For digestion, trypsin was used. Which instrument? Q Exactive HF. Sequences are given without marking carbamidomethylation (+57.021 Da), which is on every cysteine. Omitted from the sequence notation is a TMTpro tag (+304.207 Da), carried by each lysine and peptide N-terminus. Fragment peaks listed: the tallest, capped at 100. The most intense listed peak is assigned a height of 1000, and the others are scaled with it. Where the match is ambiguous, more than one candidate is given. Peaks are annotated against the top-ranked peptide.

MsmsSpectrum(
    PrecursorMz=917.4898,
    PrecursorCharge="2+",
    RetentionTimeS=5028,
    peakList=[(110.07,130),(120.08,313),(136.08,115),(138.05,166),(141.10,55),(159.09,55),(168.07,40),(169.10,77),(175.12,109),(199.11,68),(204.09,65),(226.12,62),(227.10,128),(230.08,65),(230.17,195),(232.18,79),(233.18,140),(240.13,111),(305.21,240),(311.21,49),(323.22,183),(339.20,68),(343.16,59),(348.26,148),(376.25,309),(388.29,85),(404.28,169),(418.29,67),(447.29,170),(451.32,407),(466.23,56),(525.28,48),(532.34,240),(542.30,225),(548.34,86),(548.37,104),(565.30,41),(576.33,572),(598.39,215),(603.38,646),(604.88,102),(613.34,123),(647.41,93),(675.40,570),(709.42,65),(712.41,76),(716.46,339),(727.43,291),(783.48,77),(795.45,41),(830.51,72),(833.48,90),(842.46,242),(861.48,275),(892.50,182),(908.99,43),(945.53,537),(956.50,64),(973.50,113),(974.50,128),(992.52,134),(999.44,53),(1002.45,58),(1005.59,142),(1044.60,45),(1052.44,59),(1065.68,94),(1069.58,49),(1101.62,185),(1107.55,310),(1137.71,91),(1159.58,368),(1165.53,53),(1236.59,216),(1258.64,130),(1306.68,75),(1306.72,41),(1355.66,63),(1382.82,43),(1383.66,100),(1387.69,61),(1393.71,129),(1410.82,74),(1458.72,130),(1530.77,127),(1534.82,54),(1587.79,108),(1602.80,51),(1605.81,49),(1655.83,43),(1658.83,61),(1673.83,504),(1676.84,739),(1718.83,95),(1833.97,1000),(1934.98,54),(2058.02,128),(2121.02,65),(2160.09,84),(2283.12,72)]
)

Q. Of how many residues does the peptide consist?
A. Residue count: 10.

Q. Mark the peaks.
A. 451.32: y1 +K | 598.39: y2 +F | 727.43: y3 +E | 842.46: y4 +D | 973.50: y5 +M | 1159.58: y6 +W | 1258.64: y7 +V | 1387.69: y8 +E | 1458.72: y9 +A | 376.25: b1 +A | 447.29: b2 +A | 576.33: b3 +E | 675.40: b4 +V | 861.48: b5 +W | 992.52: b6 +M | 1107.55: b7 +D | 1236.59: b8 +E | 1383.66: b9 +F | 709.42: y3-H2O | 974.50: b6-H2O | 348.26: a1 | 548.34: a3 | 647.41: a4 | 833.48: a5 | 1355.66: a9 | 1833.97: parent | 120.08: F immonium | 159.09: W immonium | 305.21: intact tag

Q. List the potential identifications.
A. AAEVWMDEFK (99%)

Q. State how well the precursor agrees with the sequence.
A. A theoretical m/z of 917.4887 puts the error at +1.2 ppm.

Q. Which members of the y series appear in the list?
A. y1, y2, y3, y4, y5, y6, y7, y8 and y9.

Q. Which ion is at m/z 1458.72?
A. m/z 1458.72 corresponds to y9, i.e. the last 9 residues (AEVWMDEFK), charge 1+.